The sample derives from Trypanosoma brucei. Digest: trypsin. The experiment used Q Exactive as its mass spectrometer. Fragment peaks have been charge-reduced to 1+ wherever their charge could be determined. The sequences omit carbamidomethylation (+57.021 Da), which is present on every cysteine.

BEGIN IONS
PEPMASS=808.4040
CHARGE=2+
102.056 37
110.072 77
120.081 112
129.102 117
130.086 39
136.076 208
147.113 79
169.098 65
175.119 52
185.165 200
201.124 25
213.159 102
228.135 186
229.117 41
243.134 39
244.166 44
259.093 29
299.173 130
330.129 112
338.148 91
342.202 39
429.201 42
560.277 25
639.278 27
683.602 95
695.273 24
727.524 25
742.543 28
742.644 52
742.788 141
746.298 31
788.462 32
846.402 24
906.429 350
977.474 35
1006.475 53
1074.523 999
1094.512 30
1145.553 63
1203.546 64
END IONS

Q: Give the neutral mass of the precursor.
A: M = (m/z − 1.00728) × 2 = 1614.793 Da.

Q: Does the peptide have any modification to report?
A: Yes. The peptide carries the following: dioxidation on M14.

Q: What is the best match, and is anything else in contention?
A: VIEEAPAPGLSVDM[Dioxidation]R (confidence 0.90)

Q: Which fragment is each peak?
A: E immonium (102.06); internal AP (169.10); y1 (175.12); a2 (185.17); internal LS (201.12); b2 (213.16); internal IE (243.13); internal EE (259.09); internal EEA (330.13); y2 (338.15); b3 (342.20); y5 (639.28); y8 (906.43); y9 (977.47); y10 (1074.52); y11 (1145.55)